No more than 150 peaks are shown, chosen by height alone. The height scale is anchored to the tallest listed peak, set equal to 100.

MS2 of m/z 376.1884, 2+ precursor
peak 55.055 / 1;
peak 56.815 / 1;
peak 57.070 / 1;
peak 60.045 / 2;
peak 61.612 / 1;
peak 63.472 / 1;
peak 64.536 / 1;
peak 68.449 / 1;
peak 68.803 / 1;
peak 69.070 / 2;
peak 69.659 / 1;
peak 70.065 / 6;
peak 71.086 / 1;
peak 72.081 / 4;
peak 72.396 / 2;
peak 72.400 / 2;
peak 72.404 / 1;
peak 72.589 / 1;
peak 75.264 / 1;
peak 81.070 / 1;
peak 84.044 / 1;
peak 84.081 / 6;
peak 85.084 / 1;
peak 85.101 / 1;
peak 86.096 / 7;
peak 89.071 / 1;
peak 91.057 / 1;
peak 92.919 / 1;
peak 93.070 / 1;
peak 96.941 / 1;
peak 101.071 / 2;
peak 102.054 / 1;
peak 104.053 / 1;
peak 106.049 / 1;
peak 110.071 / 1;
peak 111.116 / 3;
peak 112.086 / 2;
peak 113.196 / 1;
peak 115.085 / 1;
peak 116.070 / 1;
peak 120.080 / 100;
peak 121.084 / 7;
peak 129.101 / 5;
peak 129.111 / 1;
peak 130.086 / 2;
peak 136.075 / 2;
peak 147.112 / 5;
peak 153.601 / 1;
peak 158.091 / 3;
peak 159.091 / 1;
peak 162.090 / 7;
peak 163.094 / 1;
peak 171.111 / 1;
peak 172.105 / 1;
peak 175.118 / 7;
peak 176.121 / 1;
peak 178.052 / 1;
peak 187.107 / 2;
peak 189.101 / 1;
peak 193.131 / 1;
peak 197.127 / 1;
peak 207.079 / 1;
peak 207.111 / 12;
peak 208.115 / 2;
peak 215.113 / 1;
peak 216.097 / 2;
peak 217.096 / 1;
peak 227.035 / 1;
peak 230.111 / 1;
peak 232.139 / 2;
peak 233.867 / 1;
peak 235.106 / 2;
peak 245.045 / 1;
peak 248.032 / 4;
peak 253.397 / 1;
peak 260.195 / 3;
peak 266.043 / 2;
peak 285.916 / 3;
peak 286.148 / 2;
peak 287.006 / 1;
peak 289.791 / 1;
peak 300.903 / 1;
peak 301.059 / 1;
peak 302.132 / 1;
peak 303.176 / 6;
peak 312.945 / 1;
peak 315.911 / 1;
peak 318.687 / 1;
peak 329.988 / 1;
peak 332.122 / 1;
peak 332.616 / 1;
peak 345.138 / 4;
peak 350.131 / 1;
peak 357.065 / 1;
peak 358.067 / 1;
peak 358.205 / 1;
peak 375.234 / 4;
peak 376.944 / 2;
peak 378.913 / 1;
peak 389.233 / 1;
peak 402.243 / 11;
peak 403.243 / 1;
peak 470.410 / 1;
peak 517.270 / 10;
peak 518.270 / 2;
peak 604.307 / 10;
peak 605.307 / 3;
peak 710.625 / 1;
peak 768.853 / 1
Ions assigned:
- y1 +R, 175.118
- y2 +G, 232.139
- y3 +A, 303.176
- y4 +V, 402.243
- y5 +D, 517.270
- y6 +S, 604.307
- b2 +FS, 235.106
- b3 +D, 350.131
- y1-NH3, 158.091
- y2-NH3, 215.113
- y3-NH3, 286.148
- b2-H2O, 217.096
- b3-H2O, 332.122
- a2, 207.111
- int(VA), 171.111
- int(SDV), 302.132
- immonium S, 60.045
- immonium V, 72.081
- immonium R-NH3, 112.086
- immonium F, 120.080
- immonium R, 129.111
- immonium F+i, 121.084
- y1+i, 176.121
- a2+i, 208.115
- y4+i, 403.243
- y5+i, 518.270
- y6+i, 605.307
Peptide candidates:
- FSDVAGR, high
Elemental formula: C32H50N10O11
Protein: Large ribosomal subunit protein bL17 (rplQ, A0A0K2GAN0)
Residues: 80-86
Species: Nitrospira moscoviensis
Cleavage: one end was not made by the enzyme
Residues the ladder does not order: none

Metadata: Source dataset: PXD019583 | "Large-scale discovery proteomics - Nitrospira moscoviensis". The sample derives from Nitrospira moscoviensis. Sample details: run type: fraction series; strain: M-1; genome: NZ_CP011801.1; material: cells; medium: NOB mineral salts medium with nitrite; setting: membrane bioreactor, steady state; extract: soluble protein fraction, high pH reversed-phase fractionated; fraction: high pH fraction 2. Proteins were digested with trypsin. Note that the instrument was Q Exactive.